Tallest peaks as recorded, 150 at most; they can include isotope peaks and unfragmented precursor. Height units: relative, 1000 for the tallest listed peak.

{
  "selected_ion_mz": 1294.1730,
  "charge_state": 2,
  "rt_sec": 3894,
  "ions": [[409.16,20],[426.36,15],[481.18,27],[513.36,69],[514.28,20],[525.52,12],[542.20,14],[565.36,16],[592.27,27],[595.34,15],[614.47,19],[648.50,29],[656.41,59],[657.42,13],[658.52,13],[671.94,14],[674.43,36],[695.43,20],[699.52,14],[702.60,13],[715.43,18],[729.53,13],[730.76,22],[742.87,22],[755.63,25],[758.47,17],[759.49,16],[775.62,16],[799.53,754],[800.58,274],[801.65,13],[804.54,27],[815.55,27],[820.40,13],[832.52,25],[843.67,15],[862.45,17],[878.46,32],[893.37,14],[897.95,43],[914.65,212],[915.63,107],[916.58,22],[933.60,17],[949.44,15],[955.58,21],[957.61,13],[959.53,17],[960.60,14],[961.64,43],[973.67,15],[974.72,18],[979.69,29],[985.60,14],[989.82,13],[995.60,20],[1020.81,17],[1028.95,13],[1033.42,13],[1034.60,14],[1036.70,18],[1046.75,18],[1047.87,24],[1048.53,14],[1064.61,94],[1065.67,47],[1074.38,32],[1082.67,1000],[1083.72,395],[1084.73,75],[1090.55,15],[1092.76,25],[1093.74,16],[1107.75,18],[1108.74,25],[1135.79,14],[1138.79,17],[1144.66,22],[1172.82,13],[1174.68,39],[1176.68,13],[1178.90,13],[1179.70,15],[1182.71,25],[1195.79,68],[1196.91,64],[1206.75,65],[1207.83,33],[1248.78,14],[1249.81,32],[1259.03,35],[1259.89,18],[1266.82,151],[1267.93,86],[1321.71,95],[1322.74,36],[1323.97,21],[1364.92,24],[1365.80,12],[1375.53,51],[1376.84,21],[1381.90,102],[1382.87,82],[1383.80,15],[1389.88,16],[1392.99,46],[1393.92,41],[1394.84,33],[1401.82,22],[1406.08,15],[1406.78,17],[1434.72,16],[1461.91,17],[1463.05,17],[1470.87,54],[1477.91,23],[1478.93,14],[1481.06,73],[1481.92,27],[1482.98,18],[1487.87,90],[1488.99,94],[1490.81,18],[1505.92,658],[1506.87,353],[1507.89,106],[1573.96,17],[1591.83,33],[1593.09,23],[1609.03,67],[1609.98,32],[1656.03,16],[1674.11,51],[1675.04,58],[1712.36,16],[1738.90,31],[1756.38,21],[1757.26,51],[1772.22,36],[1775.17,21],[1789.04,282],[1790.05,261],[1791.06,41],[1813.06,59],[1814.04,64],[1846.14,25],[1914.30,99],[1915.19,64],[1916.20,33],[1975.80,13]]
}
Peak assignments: 513.36 [y4] | 799.53 [y7] | 914.65 [y8] | 1082.67 [y10] | 1195.79 [y11] | 1266.82 [y12] | 1381.90 [y13] | 1481.06 [y14] | 1609.03 [y15] | 1813.06 [y17] | 1914.30 [y18] | 674.43 [b6] | 832.52 [b8] | 979.69 [b9] | 1206.75 [b11] | 1321.71 [b12] | 1392.99 [b13] | 1505.92 [b14] | 1674.11 [b16] | 1789.04 [b17] | 1846.14 [b18] | 1249.81 [y12-NH3] | 656.41 [b6-H2O] | 815.55 [b8-NH3] | 961.64 [b9-H2O] | 1487.87 [b14-H2O] | 1488.99 [b14-NH3] | 804.54 [a8] | 1477.91 [a14] | 1064.61 [y10-H2O or y20++] | 514.28 [y4 M+1] | 800.58 [y7 M+1] | 915.63 [y8 M+1] | 1083.72 [y10 M+1] | 1196.91 [y11 M+1] | 1207.83 [b11 M+1] | 1267.93 [y12 M+1] | 1322.74 [b12 M+1] | 1382.87 [y13 M+1] | 1393.92 [b13 M+1] | 1481.92 [y14 M+1] | 1506.87 [b14 M+1] | 1609.98 [y15 M+1] | 1675.04 [b16 M+1] | 1790.05 [b17 M+1] | 1814.04 [y17 M+1] | 1915.19 [y18 M+1]
Sequences that fit:
1) TKTETITGFQVDAIPAN[+0.9840]GQTPIQR: 0.99
Modifications: deamidation on N17 | Precursor error: +1.0 ppm | Intensity explained: 74% | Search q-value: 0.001 | Residues the ladder does not order: T1-I6, P15-A16, Q19-T20, P21-R24

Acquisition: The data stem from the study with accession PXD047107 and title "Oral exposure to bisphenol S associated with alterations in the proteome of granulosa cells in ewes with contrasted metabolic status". This sample is of Ovis aries origin. The study examines how chronic oral bisphenol S exposure (0 or 50 µg/kg/day) affects the granulosa cell proteome of ewes on restricted or well-fed diets, in a 2x2 design with 4 pooled biological replicates per group. Sample details: strain: Ile-de-France; material: granulosa cells from preovulatory follicles; fraction: gel band 1. The digestion used trypsin. The spectra were recorded on LTQ Orbitrap Velos. MS2 resolution: low (0.5 m/z tolerance).